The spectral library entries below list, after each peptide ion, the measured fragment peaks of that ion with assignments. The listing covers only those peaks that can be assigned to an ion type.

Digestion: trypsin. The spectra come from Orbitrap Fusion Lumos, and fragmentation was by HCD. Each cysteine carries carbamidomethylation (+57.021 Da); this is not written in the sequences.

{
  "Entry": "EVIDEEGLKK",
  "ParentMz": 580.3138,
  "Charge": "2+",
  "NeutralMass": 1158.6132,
  "mz": [84.081,86.097,129.103,130.087,147.114,201.124,211.109,229.119,245.078,275.209,324.194,409.719,439.221,445.316,466.261,515.796,571.312,574.359,685.391,703.402,818.429,931.513],
  "intensity": [76,467,347,88,221,999,184,522,62,123,55,78,67,121,362,76,906,135,41,240,615,588],
  "ion": ["imm(K-17)","imm(L/I)","y1-18","y1-17","y1","a2","b2-18","b2","int. DE","y2","b3-18","y7^2","b4-18","y4","y8^2","y9^2","p-18^2","y5","y6-18","y6","y7","y8"]
}
Match probability: 0.99